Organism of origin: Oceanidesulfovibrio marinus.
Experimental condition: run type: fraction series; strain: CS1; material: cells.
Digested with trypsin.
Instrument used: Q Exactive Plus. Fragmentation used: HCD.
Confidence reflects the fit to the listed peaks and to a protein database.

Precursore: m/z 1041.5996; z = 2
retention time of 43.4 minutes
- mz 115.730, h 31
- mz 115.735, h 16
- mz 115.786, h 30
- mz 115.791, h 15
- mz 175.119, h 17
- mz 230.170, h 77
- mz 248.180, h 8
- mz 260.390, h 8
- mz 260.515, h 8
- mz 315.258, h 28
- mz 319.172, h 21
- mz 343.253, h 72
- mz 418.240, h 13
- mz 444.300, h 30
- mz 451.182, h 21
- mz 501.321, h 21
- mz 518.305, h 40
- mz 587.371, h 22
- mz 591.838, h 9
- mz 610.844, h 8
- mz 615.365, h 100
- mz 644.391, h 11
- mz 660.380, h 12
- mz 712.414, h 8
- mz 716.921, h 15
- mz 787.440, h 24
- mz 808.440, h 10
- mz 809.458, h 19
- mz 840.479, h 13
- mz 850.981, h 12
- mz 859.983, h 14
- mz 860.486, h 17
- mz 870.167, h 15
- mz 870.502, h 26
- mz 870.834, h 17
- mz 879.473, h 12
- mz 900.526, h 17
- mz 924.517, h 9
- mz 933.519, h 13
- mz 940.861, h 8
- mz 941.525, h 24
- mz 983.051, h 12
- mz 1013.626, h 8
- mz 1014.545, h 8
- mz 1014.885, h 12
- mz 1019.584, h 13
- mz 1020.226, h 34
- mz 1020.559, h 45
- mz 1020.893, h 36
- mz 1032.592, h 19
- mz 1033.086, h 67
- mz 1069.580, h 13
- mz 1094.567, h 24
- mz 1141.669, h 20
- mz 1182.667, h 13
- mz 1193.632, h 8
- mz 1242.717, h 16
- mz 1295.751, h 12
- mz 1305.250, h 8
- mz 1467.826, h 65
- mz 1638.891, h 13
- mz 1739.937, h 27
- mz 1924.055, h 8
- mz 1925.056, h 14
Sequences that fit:
1. (tmt)-ITGNPQTGALLGAQIVGSR	0.99
PTMs: a TMT 6/10/11-plex tag on the N-terminus; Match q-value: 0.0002; Stretches of unproven order: G8-A9, G12-I15, G17-S18
Annotation: 175.119 (y1) | 230.170 (tag ion) | 315.258 (a1) | 319.172 (y3) | 343.253 (b1) | 418.240 (y4) | 444.300 (b2) | 501.321 (b3) | 587.371 (a4) | 615.365 (b4) | 712.414 (b5) | 787.440 (y8) | 840.479 (b6) | 900.526 (y9) | 941.525 (b7) | 1032.592 (p-H2O++) | 1033.086 (p-NH3++) | 1069.580 (b9) | 1141.669 (y12) | 1182.667 (b10) | 1242.717 (y13) | 1295.751 (b11) | 1467.826 (y15) | 1638.891 (y17) | 1739.937 (y18)